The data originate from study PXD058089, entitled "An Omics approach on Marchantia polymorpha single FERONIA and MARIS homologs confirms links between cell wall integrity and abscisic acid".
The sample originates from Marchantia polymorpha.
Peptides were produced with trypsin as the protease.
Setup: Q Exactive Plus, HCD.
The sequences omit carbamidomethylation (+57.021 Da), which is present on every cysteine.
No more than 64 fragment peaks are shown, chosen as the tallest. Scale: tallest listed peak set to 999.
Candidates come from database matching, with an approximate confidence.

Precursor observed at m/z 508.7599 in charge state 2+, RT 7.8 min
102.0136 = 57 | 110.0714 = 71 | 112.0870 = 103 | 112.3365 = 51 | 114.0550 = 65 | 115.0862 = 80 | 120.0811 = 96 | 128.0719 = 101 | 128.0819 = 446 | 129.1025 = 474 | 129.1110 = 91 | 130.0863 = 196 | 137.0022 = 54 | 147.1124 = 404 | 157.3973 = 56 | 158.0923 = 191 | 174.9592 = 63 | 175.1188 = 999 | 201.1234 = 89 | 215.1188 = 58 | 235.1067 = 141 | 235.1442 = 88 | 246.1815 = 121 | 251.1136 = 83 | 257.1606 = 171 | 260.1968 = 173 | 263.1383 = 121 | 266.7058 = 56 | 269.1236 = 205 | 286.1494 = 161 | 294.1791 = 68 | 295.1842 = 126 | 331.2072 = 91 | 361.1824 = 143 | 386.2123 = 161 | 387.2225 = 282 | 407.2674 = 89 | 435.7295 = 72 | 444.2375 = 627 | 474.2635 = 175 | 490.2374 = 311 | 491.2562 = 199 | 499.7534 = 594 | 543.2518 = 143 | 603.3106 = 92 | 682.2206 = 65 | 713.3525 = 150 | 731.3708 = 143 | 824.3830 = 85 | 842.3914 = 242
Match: ERQELGER
ID confidence: 0.99
PTMs: none
Intensity explained: 48%
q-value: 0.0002
Protein's organism: Marchantia polymorpha
Measured neutral mass: 1015.505 Da
Fragment annotation:
175.1188 → y(1)
444.2375 → y(7)++
499.7534 → precursor-H2O++
842.3914 → b(7)
269.1236 → b(2)-NH3
158.0923 → y(1)-NH3
474.2635 → y(4)
386.2123 → a(3)
286.1494 → b(2)
713.3525 → b(6)
543.2518 → b(4)
361.1824 → y(3)
731.3708 → y(6)
112.0870 → imm. R-NH3
603.3106 → y(5)
824.3830 → b(7)-H2O
435.7295 → y(7)-NH3++